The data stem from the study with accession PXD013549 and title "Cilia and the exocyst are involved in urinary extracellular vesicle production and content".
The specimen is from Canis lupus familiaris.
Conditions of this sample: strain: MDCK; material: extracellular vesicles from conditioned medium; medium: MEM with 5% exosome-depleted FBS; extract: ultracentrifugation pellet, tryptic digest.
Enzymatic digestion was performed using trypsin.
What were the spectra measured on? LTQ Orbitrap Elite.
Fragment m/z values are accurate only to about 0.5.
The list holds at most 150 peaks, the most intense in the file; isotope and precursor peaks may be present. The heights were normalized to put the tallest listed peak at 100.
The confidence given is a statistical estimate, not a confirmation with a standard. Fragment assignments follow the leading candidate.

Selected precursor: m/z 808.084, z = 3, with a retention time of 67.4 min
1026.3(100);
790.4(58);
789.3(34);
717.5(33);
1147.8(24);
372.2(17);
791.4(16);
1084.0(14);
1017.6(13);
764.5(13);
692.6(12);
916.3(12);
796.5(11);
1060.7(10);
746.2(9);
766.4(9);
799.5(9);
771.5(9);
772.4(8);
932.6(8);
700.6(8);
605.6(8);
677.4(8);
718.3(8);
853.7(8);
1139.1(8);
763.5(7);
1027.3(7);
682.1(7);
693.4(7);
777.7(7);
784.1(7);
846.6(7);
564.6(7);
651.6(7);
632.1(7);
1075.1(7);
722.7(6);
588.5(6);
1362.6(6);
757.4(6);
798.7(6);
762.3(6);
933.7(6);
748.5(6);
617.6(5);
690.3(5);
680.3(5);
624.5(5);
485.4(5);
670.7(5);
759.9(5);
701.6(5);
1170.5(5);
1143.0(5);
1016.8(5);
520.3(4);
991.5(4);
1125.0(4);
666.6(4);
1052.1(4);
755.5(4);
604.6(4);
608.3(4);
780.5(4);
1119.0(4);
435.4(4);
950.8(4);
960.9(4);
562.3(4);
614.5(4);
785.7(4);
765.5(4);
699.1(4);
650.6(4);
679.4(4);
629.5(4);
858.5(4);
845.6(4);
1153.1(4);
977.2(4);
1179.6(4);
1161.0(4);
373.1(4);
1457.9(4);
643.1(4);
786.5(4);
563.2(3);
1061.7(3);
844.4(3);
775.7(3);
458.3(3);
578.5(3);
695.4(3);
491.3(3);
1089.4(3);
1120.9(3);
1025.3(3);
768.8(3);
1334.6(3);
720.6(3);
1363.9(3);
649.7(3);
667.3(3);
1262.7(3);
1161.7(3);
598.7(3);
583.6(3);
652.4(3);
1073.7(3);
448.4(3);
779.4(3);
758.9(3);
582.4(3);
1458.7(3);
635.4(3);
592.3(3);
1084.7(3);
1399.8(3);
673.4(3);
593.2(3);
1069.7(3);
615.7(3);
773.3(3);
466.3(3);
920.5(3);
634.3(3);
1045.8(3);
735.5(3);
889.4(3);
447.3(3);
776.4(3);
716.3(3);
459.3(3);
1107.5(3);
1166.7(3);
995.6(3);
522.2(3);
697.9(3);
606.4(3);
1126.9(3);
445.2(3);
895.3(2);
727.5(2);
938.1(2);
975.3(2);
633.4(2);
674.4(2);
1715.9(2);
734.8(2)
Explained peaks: 1026.3 [y18++], 789.3 [b15++], 717.5 [y6], 1147.8 [y21++], 372.2 [b4], 1084.0 [y19++], 916.3 [y16++], 796.5 [b8], 1060.7 [y9], 746.2 [b14++], 932.6 [y8], 700.6 [y12++], 718.3 [y6 isotope], 1362.6 [b13], 933.7 [y8 isotope], 435.4 [y3], 845.6 [y7], 373.1 [b4 isotope], 1061.7 [y9 isotope], 1262.7 [y11], 779.4 [b8-NH3], 592.3 [b6], 1399.8 [y12]
Ranking:
1. KGAN[Deamidated]GYGFNLHSDKSKPGQFIR, 95%
Chemical formula: C108H164N32O32
Calculated monoisotopic mass: 2421.2189 Da
Matched intensity: 34%
Bond coverage: 12 of 21
Order taken from the database: G2-A3, G5-Y6, G7-F8, N9-L10, S12-D13, P17-Q19, F20-R22